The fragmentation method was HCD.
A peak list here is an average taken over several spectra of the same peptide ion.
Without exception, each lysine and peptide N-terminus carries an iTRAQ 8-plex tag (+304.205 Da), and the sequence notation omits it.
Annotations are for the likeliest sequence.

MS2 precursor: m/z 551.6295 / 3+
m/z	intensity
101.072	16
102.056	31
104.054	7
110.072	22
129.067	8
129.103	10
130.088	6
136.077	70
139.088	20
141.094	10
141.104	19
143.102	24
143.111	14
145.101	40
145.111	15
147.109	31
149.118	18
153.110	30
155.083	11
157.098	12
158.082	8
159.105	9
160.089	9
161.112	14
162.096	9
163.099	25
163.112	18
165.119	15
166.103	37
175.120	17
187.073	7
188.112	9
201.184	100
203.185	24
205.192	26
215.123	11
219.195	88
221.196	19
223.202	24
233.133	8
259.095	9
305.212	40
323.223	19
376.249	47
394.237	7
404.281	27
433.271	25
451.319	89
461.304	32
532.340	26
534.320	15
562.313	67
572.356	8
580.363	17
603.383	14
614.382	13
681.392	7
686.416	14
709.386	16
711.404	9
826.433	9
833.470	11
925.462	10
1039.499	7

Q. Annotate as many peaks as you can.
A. 451.319 = y1 +K; 614.382 = y2 +Y; 376.249 = b1 +A; 433.271 = b2 +G; 562.313 = b3 +E; 709.386 = b4 +F; 925.462 = b6 +TD; 1039.499 = b7 +N; 711.404 = y3-NH3; 826.433 = y4-NH3; 534.320 = a3; 681.392 = a4; 102.056 = imm(E); 136.077 = imm(Y); 305.212 = intact tag

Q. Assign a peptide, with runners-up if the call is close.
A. AGEFTDNYK
P(correct): 0.99
Next best: none close

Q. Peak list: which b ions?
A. b1, b2, b3, b4, b6 and b7.

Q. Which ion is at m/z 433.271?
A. For m/z 433.271, the assignment is b2: the first 2 residues (AG), charge 1+.

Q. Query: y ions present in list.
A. y1 and y2.